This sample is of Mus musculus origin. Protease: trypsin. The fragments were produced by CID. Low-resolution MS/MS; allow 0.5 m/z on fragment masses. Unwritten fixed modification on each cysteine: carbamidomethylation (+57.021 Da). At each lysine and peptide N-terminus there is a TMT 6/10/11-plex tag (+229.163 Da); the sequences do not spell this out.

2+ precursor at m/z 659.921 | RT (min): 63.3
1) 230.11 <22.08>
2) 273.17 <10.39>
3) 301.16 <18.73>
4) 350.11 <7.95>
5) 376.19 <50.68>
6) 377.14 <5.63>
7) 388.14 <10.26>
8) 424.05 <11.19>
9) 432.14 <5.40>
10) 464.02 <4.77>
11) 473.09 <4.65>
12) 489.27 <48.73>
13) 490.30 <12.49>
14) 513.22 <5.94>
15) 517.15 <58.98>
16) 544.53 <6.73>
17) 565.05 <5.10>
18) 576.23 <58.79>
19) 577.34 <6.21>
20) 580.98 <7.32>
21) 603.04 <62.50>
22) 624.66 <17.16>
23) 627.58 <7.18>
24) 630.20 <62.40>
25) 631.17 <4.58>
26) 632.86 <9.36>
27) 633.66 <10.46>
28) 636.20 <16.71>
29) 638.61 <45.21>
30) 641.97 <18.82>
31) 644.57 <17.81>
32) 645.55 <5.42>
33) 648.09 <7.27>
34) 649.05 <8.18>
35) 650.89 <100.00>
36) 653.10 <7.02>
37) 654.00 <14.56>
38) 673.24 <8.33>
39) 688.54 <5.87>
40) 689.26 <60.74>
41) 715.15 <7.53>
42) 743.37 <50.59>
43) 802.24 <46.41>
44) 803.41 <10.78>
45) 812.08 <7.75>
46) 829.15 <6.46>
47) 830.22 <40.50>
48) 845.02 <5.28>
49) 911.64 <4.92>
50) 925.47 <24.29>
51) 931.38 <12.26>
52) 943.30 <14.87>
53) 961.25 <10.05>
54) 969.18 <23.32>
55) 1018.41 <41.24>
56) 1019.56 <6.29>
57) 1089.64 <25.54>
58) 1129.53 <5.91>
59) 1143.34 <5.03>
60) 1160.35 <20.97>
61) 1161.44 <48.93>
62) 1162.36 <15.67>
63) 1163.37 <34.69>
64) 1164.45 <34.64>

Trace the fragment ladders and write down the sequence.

The precursor has m/z 659.921 and charge 2+, which gives a neutral mass of 1317.827 Da.

y series, C-terminal end first, starting from the mass of water plus a proton (19.018):
y1 376.19: +357.17 = K(+229.16)
y2 489.27: +113.08 = L/I
y3 576.23: +86.96 = S
y4 689.26: +113.03 = L/I
y5 802.24: +112.98 = L/I
y6 931.38: +129.14 = E
y7 1018.41: +87.03 = S
What is left from the last y ion to MH+: 300.42 = A with the terminal +229.16

b ions: N-terminus first, starting mass one proton (1.007):
b1 301.16: +300.15 = A with the terminal +229.16
b2 388.14: +86.98 = S
b3 517.15: +129.01 = E
b4 630.20: +113.05 = L/I
b5 743.37: +113.17 = L/I
b6 830.22: +86.85 = S
b7 943.30: +113.08 = L/I
Step from the last b ion to MH+ less water: 357.52 = K(+229.16)

Matched peptide: ASEILSLK. Calculated mass: 1317.827 Da. The steps do not tell L from I, so the letters chosen there are not shown by the ladders.

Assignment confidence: confident
Labelled peaks: 376.19: y1, 489.27: y2, 576.23: y3, 689.26: y4, 802.24: y5, 931.38: y6, 1018.41: y7, 301.16: b1, 388.14: b2, 517.15: b3, 630.20: b4, 743.37: b5, 830.22: b6, 943.30: b7, 925.47: b7-H2O, 273.17: a1, 650.89: precursor-H2O++, 377.14: y1 isotope, 490.30: y2 isotope, 577.34: y3 isotope, 631.17: b4 isotope, 803.41: y5 isotope, 1019.56: y7 isotope